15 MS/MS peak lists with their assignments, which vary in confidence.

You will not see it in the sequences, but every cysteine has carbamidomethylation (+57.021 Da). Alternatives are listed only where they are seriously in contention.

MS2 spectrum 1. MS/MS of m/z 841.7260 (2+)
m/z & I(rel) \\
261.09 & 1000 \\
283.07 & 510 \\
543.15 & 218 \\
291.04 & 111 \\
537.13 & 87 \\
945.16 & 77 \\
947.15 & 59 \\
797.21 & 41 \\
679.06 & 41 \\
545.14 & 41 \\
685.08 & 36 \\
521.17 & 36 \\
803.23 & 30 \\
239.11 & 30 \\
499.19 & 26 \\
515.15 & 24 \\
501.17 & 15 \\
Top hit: no confident match

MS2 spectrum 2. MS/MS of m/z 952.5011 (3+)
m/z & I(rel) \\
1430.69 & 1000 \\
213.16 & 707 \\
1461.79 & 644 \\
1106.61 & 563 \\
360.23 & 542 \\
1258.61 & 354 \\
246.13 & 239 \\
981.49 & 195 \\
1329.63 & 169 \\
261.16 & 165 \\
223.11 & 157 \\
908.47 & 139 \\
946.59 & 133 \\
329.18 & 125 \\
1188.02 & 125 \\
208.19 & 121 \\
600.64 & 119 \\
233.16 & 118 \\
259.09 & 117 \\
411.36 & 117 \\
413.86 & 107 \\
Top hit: unknown

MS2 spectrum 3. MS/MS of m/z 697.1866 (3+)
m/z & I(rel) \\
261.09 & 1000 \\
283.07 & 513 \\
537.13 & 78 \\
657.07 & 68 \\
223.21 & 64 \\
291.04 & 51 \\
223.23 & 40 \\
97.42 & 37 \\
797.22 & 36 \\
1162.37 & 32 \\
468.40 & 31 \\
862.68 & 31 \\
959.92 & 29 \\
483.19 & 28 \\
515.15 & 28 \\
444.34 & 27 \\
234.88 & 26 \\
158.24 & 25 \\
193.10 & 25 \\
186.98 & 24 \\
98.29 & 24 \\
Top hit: not identified

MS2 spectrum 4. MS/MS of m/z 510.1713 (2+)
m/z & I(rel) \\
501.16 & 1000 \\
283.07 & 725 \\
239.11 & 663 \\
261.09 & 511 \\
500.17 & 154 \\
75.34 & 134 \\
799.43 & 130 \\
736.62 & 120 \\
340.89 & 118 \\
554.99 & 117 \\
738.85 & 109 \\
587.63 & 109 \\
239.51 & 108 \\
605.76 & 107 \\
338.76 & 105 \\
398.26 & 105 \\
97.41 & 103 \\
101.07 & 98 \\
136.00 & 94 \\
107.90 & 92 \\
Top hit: no confident match

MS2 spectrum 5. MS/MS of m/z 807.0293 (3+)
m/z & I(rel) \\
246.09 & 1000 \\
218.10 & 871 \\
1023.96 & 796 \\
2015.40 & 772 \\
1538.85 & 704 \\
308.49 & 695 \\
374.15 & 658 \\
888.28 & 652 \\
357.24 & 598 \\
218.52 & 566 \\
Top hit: NMQPYIHNDEADMDTKQVNR
Chance of being right: 55%
Assigned peaks: a(2) = 218.10, b(2) = 246.09, b(3) = 374.15

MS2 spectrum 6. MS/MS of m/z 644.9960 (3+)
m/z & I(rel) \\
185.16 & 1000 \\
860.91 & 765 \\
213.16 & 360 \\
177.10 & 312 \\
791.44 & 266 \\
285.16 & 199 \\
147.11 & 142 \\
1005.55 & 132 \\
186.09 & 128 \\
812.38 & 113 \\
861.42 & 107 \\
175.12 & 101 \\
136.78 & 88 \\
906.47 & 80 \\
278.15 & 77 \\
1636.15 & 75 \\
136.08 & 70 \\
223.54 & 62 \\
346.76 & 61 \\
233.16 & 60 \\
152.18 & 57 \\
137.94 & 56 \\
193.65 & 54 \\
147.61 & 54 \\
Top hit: LVQFFRDVGYVGGHNQP
Chance of being right: 85%
Molecular formula: C89H129N25O24
Precursor error: +1.0 ppm
Order taken from the database: L1-V2, Q3-R6, G9-P17
Assigned peaks: imm(Y) = 136.08, a(2) = 185.16, b(2) = 213.16, b(6) = 791.44, y(15)^2 = 860.91, b(7) = 906.47, b(8) = 1005.55

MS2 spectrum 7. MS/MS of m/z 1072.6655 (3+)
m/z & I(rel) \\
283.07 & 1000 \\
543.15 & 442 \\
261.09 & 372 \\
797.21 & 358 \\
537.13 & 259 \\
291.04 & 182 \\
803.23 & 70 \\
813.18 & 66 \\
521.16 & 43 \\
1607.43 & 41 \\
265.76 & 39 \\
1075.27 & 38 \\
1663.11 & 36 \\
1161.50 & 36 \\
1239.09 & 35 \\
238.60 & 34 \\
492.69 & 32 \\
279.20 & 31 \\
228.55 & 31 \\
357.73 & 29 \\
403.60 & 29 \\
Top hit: no reliable match

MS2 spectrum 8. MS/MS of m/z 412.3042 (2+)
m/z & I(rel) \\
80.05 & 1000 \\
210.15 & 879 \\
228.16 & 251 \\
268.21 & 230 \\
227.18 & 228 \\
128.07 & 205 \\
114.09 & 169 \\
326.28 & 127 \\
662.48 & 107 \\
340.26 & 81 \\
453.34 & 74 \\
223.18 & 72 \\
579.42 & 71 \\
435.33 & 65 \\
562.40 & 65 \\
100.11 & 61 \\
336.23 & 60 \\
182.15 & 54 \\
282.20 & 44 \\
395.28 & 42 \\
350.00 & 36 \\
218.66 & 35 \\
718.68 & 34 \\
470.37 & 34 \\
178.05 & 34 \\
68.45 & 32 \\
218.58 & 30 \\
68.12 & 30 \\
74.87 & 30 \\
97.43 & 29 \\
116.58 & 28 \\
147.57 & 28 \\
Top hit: no reliable match

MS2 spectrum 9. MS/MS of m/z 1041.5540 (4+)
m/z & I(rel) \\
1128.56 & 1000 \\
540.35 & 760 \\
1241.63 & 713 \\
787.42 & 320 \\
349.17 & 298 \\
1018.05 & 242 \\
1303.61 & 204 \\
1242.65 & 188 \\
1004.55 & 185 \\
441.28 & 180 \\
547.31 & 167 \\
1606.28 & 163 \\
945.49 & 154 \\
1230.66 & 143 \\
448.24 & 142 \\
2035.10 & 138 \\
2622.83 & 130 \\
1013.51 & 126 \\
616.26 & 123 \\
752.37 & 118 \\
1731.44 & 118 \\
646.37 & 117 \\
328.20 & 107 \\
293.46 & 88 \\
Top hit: KAQLVSCPGCMAVTSLLALKPLIENNLIDTEHVVVDSK
Chance of being right: 90%
Molecular formula: C181H308N48O57S3
Precursor error: +0.7 ppm
Order taken from the database: K1-Q3, S6-C7, P8-A12, V13-T14, S15-K20, P21-L27, T30-H32, D36-K38
Assigned peaks: b(3) = 328.20, y(3) = 349.17, b(4) = 441.28, y(4) = 448.24, b(5) = 540.35, y(5) = 547.31, int. PGCMAV = 616.26, y(6) = 646.37, b(14)^2 = 752.37, b(7) = 787.42, y(9) = 1013.51, y(18)^2 = 1018.05, y(10) = 1128.56, y(11) = 1241.63, b(12) = 1303.61, y(18) = 2035.10

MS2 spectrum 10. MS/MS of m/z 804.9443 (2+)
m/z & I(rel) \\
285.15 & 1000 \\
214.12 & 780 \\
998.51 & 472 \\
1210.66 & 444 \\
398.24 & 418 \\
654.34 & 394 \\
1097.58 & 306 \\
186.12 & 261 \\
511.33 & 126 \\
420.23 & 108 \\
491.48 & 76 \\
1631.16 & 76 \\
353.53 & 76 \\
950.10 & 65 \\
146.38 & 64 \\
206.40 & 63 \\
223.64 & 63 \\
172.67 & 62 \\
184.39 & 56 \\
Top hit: not identified

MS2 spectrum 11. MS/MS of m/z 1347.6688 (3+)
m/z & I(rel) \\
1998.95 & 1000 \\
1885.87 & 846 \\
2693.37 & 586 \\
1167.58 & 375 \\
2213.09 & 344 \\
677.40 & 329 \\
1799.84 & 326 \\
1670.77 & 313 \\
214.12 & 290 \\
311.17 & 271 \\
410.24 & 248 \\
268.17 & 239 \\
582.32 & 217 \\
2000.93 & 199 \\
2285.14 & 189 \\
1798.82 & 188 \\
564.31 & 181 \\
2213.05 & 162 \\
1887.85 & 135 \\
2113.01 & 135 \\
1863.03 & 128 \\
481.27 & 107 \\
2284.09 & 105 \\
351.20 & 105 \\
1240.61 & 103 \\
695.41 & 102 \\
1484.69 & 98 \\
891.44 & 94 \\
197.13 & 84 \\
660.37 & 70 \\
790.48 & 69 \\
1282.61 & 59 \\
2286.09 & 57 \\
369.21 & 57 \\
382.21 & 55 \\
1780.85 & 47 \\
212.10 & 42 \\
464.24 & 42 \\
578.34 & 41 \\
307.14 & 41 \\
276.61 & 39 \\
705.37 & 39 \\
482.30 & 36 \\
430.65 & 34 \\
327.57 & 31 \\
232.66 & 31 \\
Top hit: unassigned

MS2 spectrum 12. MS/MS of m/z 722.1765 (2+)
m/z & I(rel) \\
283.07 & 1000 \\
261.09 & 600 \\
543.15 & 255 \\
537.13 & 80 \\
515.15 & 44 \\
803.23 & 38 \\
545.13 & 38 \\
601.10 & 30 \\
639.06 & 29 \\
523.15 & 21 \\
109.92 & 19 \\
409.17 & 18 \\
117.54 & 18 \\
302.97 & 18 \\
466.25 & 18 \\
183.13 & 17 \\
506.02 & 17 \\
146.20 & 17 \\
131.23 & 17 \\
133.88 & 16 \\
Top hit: none found

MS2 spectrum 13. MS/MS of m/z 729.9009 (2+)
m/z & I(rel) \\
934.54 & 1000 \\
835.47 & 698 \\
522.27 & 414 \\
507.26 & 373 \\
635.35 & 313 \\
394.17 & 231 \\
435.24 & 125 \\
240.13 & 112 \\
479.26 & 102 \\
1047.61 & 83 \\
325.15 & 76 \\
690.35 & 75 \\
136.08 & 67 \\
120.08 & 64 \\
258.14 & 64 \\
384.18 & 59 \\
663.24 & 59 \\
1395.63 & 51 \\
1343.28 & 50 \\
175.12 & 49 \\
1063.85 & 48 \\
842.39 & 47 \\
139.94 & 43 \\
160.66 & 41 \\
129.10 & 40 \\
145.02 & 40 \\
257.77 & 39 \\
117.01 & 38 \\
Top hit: KESVVLDERLDR
Chance of being right: 40%
Assigned peaks: y(1) = 175.12, b(2)-18 = 240.13, b(2) = 258.14

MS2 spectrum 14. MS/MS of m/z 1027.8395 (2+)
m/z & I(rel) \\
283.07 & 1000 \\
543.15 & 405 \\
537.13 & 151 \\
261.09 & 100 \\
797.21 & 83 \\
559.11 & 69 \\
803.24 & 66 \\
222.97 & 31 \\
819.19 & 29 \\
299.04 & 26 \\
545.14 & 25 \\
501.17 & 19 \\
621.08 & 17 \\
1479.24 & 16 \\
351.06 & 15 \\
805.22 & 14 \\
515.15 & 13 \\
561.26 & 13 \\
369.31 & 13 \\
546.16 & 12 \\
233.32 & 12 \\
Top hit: no reliable match

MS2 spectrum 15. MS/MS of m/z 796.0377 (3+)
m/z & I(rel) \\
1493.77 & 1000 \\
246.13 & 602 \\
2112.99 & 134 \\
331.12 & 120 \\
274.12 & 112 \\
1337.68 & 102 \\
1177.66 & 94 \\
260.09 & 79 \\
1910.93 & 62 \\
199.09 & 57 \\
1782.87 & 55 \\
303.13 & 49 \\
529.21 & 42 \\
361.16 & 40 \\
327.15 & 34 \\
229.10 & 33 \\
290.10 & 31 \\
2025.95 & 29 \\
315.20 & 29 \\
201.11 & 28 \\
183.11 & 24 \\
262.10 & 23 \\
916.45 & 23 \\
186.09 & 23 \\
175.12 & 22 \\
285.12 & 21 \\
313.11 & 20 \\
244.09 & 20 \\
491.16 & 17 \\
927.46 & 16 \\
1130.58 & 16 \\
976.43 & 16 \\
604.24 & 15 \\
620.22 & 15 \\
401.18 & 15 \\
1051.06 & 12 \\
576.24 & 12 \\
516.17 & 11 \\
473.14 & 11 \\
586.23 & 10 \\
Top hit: unidentified

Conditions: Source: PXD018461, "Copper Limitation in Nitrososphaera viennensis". Source organism: Nitrososphaera viennensis EN76. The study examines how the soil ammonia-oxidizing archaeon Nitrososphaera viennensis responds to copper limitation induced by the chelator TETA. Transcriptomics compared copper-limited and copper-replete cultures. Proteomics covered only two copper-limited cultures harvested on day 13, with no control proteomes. Digestion protease: trypsin. MS instrument: Q Exactive Plus. Fragments with a clear isotope pattern were recalculated as singly charged ions.